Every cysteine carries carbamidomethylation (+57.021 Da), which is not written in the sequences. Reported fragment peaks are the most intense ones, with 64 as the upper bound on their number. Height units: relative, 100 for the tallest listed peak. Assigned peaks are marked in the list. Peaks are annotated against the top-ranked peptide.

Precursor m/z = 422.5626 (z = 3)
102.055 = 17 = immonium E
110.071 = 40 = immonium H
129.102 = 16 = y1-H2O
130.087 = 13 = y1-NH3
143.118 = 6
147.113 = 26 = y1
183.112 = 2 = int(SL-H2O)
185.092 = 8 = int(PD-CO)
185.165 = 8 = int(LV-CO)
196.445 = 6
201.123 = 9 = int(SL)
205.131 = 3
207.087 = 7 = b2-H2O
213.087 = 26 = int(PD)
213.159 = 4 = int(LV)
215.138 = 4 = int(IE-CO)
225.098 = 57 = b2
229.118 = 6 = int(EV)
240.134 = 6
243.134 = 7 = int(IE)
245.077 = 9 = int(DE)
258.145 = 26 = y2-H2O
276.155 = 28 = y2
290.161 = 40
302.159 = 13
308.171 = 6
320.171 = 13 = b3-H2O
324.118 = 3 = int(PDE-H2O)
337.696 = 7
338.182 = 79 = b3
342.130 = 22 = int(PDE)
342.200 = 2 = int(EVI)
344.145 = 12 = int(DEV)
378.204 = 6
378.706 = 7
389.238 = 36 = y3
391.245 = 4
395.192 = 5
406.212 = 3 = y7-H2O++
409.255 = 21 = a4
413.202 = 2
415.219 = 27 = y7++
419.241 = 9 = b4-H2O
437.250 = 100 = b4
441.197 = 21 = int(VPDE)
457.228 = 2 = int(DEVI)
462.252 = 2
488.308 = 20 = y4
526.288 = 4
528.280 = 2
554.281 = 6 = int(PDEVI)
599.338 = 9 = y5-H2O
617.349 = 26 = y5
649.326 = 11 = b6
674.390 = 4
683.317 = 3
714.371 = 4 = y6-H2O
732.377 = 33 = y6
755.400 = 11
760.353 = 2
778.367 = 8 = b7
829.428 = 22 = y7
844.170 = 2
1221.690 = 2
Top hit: HSLVPDEVIEK - 99%
Elemental formula: C56H92N14O19
Calculated mass: 1264.6663 Da
Precursor mass error: -0.3 ppm
Bonds covered: 9 of 10
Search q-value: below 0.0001
From protein: Alpha-actinin (SMACR_02191, A0A8S8ZRK7)
Precursor neutral mass: 1264.666 Da
Stretches of unproven order: H1-S2

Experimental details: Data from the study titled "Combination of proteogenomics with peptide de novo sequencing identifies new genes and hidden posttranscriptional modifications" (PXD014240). The sample was obtained from Sordaria macrospora. Conditions of this sample: strain: R19027 (wild type); genotype: wild type; genome: PRJNA391581; material: mycelium; time: 7 days; medium: BMM liquid medium; method: trypsin digestion, pH 8. The digest was prepared with trypsin.